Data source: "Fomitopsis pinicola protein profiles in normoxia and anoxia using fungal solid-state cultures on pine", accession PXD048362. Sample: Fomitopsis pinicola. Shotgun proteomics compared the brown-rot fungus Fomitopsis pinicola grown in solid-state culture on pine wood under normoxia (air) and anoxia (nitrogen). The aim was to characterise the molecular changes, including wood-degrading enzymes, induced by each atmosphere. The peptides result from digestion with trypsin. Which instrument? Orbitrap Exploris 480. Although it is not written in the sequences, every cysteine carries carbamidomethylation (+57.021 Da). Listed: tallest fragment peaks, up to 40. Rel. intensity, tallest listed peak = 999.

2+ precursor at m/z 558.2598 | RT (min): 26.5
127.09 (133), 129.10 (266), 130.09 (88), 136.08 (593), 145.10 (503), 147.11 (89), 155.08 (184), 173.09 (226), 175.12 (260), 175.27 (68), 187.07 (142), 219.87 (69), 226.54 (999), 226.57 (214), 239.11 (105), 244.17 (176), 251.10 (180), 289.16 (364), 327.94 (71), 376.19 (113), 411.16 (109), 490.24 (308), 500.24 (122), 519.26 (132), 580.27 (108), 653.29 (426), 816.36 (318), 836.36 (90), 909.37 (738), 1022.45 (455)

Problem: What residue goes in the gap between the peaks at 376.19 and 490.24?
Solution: Delta = 114.05; match: asparagine (N) (residue mass 114.04).

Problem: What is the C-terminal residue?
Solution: That is arginine (R).

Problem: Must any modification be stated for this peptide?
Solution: No, there is none to report.

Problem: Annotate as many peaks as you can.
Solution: 175.12: y1, 376.19: y4, 490.24: y5, 653.29: y6, 816.36: y7, 187.07: b2, 836.36: b8-H2O, 136.08: Imm-Y

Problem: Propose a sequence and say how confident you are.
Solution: EGLYYNGGSR - 0.99

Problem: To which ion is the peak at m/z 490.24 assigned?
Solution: m/z 490.24, ion y5, the last 5 residues (NGGSR), charge 1+.

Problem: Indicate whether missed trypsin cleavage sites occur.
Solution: No.

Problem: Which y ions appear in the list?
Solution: y1, y4, y5, y6 and y7.

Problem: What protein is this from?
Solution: Uncharacterized protein (FOMPIDRAFT_1032485, S8DSR7, Fomitopsis schrenkii), residues 53 to 62.